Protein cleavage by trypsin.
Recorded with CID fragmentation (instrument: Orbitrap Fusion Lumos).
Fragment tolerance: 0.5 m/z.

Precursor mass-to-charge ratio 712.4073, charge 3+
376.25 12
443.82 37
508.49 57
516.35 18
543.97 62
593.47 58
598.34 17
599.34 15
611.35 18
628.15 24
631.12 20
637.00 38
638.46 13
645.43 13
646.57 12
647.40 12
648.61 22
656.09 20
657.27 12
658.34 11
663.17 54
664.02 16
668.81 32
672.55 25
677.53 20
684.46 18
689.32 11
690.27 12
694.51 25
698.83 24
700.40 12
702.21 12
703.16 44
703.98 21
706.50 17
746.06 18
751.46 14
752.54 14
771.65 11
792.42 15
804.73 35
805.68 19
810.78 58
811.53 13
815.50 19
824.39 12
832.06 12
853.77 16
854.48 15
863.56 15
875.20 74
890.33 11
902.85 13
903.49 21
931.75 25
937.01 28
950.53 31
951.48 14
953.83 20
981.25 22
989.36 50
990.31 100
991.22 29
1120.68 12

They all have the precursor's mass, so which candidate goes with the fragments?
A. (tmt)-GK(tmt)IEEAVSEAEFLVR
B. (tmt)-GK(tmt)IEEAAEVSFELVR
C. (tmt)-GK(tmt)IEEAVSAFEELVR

Best fit: C
Matching b and y ions: 14 for A, 12 for B and 18 for C.

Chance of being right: 99%
Labelled peaks: 443.82 is b4^2, 508.49 is b5^2, 516.35 is y4, 543.97 is b6^2, 593.47 is b7^2, 637.00 is b8^2, 645.43 is y5, 672.55 is b9^2, 706.50 is precursor-H2O^3, 746.06 is b10^2, 792.42 is y6, 810.78 is b11^2, 863.56 is y7, 875.20 is b12^2, 931.75 is b13^2, 950.53 is y8, 951.48 is y8+i, 981.25 is b14^2, 1120.68 is y10